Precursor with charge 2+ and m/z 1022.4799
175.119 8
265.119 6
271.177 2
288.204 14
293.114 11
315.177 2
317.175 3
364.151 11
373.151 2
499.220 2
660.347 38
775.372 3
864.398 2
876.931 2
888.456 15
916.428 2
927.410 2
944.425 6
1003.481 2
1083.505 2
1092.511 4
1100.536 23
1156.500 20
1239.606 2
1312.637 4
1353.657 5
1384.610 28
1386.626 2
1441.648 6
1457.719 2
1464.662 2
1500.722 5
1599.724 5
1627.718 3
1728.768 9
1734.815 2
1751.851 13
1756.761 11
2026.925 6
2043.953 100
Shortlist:
1) YEAYFNRPDIDGWEIR	99%
Modified residues: none; Molecular formula: C94H130N24O28; Backbone bonds with an ion: 11 of 15; Measured neutral mass: 2042.945 Da; Residues whose order the peaks leave open: Y1-E2, Y4-R7
Peaks accounted for:
175.119 8 (y1)
265.119 6 (a2)
271.177 2 (y2-NH3)
288.204 14 (y2)
293.114 11 (b2)
315.177 2 (unassigned)
317.175 3 (unassigned)
364.151 11 (b3)
373.151 2 (internal GWE)
499.220 2 (unassigned)
660.347 38 (y5)
775.372 3 (y6)
864.398 2 (unassigned)
876.931 2 (unassigned)
888.456 15 (y7)
916.428 2 (a7)
927.410 2 (unassigned)
944.425 6 (b7)
1003.481 2 (y8)
1083.505 2 (y9-NH3)
1092.511 4 (unassigned)
1100.536 23 (y9)
1156.500 20 (b9)
1239.606 2 (y10-NH3)
1312.637 4 (unassigned)
1353.657 5 (y11-NH3)
1384.610 28 (b11)
1386.626 2 (unassigned)
1441.648 6 (b12)
1457.719 2 (unassigned)
1464.662 2 (unassigned)
1500.722 5 (y12-NH3)
1599.724 5 (a13)
1627.718 3 (b13)
1728.768 9 (a14)
1734.815 2 (y14-NH3)
1751.851 13 (y14)
1756.761 11 (b14)
2026.925 6 (unassigned)
2043.953 100 (parent)

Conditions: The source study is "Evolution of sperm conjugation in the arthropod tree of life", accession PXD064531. Experimental condition: organism: Cuerna striata; material: spermatostyles (pooled from several males); extract: SDS-PAGE gel slice, in-gel tryptic digest; fraction: gel slice 3. Peptides were generated by digestion with trypsin. MS instrument: Orbitrap Fusion Lumos.